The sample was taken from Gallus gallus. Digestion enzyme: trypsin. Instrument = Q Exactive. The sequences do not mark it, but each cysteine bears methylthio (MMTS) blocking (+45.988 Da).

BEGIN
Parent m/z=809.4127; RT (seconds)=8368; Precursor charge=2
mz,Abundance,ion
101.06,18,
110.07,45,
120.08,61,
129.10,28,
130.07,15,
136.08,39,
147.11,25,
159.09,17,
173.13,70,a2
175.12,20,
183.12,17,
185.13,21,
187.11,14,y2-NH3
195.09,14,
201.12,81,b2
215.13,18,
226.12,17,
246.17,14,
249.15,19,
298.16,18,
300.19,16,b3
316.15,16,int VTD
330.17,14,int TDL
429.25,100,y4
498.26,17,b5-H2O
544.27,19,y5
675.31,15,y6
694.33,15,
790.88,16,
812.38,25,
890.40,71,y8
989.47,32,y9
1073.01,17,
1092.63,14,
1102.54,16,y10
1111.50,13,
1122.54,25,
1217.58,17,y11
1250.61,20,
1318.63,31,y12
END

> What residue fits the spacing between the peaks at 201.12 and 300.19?
The gap is 99.07, which matches valine (V), residue mass 99.07.

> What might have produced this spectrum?
SIVTDLVSQMDPQGK (very strong, 99%)